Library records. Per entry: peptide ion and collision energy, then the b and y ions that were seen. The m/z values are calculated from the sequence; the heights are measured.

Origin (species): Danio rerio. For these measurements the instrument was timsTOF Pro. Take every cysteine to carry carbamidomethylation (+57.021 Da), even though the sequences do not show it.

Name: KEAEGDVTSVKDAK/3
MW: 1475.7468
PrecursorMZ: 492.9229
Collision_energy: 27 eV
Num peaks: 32
218.150 68 y2
258.145 22 b2
280.674 19 y5^2
324.190 23 y6^2
329.182 21 b3
333.177 22 y3
365.174 22 b7^2
374.714 35 y7^2
415.698 21 b8^2
424.248 23 y8^2
458.225 37 b4
461.272 65 y4
510.272 27 y10^2
515.246 18 b5
560.340 37 y5
572.796 17 b11^2
574.793 12 y11^2
610.312 58 y12^2
630.273 92 b6
630.309 28 b12^2
647.372 100 y6
665.828 30 b13^2
674.833 22 y13^2
729.341 44 b7
748.420 40 y7
830.389 14 b8
847.488 10 y8
917.421 16 b9
962.515 11 y9
1016.490 6 b10
1019.537 13 y10
1148.579 5 y11

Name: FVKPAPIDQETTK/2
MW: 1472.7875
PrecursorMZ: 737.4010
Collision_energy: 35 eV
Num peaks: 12
248.160 28 y2
375.239 13 b3
472.292 65 b4
478.251 83 y4
543.329 62 b5
606.309 13 y5
721.336 46 y6
834.420 46 y7
931.473 14 y8
1002.510 38 y9
1099.563 100 y10
1227.658 42 y11

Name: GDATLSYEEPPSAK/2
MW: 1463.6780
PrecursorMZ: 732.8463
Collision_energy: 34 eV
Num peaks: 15
305.182 39 y3
345.140 41 b4
402.235 32 y4
458.225 39 b5
499.287 100 y5
545.257 31 b6
628.330 69 y6
708.320 34 b7
757.373 27 y7
837.362 14 b8
920.436 37 y8
966.405 6 b9
1007.468 53 y9
1120.552 22 y10
1221.600 9 y11

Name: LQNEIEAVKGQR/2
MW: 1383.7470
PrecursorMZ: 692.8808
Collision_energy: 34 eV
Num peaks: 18
242.150 32 b2
303.178 6 y2
356.193 44 b3
360.199 61 y3
485.235 50 b4
488.294 71 y4
587.362 36 y5
598.320 10 b5
658.399 34 y6
727.362 18 b6
787.442 100 y7
798.399 26 b7
897.468 11 b8
900.526 59 y8
1025.563 12 b9
1029.569 8 y9
1143.612 43 y10
1271.670 3 y11

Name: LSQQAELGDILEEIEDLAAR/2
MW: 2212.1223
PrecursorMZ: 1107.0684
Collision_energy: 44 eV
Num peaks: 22
246.156 22 y2
317.193 100 y3
329.182 22 b3
430.277 18 y4
457.241 7 b4
528.278 25 b5
545.304 35 y5
657.320 69 b6
674.347 8 y6
770.404 60 b7
787.431 57 y7
827.426 8 b8
916.473 7 y8
942.453 40 b9
1045.516 19 y9
1055.537 15 b10
1158.600 9 y10
1168.621 21 b11
1271.684 19 y11
1297.663 9 b12
1386.711 31 y12
1443.733 9 y13